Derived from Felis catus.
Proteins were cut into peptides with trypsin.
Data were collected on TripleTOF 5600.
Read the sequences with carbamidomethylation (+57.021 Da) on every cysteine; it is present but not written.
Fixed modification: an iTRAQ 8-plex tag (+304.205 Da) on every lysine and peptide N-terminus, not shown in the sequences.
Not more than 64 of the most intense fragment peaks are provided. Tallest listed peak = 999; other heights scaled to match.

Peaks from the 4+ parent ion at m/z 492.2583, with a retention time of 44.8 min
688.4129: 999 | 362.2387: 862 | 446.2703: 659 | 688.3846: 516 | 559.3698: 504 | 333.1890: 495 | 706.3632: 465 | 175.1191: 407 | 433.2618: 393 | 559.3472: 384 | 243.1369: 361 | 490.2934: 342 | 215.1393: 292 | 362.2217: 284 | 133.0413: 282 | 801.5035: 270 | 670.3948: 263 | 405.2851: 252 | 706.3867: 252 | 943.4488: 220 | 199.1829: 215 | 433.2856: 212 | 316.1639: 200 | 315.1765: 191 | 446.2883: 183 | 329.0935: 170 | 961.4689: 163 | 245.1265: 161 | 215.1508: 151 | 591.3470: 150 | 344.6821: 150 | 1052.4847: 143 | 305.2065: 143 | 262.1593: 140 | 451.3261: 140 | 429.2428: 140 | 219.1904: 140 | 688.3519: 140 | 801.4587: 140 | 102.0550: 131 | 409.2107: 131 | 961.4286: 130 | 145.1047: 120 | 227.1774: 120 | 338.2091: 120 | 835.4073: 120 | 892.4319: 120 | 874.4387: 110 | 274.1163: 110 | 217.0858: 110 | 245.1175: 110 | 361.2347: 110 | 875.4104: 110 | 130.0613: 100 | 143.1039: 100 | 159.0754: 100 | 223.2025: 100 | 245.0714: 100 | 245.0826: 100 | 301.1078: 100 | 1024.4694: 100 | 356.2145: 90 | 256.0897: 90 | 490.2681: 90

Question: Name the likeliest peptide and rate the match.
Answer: GAGTDEGCLIEILASR, probability 99%

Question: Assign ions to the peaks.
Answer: 102.06 [immonium E], 175.12 [y1+], 245.13 [y2-NH3+], 315.18 [y3-H2O+], 316.16 [y3-NH3+], 333.19 [y3+], 362.24 [b1+], 429.24 [y4-NH3+], 446.27 [y4+], 490.29 [b3+], 559.35 [y5+], 591.35 [b4+], 670.39 [y6-H2O+], 688.35 [y12++], 706.36 [b5+], 835.41 [b6+], 892.43 [b7+]

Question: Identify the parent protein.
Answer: Annexin (ANXA5, A0ABI7ZFW7), residues 122 to 137.